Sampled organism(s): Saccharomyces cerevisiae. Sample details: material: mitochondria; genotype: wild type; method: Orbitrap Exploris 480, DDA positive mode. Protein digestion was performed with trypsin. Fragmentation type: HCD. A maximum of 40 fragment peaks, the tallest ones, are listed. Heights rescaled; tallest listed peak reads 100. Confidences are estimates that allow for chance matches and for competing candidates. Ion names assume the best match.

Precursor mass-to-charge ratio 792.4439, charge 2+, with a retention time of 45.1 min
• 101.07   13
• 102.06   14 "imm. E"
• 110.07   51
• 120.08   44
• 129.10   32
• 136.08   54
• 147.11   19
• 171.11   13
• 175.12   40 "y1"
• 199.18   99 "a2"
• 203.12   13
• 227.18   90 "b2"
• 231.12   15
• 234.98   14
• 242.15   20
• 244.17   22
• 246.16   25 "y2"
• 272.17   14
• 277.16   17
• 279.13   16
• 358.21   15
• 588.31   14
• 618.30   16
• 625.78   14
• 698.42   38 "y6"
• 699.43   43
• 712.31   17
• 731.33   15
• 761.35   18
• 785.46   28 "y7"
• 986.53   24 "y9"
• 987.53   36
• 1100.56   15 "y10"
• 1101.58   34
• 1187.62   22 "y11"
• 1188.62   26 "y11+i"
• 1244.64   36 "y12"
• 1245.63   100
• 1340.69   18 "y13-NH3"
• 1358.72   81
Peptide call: IILGSNSNSPELIAR (firm)
Calculated monoisotopic mass: 1582.8679 Da; Matched intensity: 38%; Protein match: Required for respiratory growth protein 9, mitochondrial (RRG9, P40156); Position in protein: 167-181; Protein's organism: Saccharomyces cerevisiae